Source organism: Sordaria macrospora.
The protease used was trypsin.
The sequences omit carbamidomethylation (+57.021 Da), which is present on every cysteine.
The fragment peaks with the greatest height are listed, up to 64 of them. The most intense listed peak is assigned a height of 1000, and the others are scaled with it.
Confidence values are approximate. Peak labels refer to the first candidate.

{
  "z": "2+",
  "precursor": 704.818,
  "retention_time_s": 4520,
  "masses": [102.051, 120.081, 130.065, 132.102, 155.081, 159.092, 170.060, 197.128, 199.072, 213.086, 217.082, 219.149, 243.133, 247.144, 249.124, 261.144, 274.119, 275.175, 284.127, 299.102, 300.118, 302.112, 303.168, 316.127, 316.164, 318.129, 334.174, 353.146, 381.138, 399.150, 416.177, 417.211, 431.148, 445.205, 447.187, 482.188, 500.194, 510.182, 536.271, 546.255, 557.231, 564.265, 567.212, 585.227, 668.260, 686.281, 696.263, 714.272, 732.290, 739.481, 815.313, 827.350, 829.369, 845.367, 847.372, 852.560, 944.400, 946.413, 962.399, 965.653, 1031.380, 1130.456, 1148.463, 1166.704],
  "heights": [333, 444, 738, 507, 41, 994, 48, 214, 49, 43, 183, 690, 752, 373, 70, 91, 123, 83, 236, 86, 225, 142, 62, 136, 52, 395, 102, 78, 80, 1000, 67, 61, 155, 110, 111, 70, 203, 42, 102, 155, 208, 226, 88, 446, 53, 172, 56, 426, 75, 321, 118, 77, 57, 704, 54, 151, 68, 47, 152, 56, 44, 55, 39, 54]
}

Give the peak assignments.
y1 +L at 132.10 | y2 +E at 261.14 | y7 at 845.37 | y8 +T at 946.41 | b2 +FV at 247.14 | b3 +S at 334.17 | b5 +ET at 564.27 | y2-18 at 243.13 | y7-18 at 827.35 | b3-18 at 316.16 | b4-18 at 445.21 | b5-18 at 546.26 | b8-18 at 829.37 | b9-18 at 944.40 | a2 at 219.15 | a5 at 536.27 | int. PG at 155.08 | int. SE-18 at 199.07 | int. SE at 217.08 | int. DW-28 at 274.12 | int. SET-18 at 300.12 | int. DW at 302.11 | int. WE at 316.13 | int. SET at 318.13 | int. PGED at 399.15 | int. PGEDW at 585.23 | int. PGEDWE at 714.27 | immonium F at 120.08 | immonium W at 159.09

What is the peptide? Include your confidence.
FVSETPGEDWEL - 99%

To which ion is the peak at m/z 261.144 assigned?
What appears at m/z 261.144 is y2, namely the last 2 residues (EL), charge 1+.

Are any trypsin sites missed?
No missed cleavages.

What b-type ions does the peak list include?
b2, b3 and b5.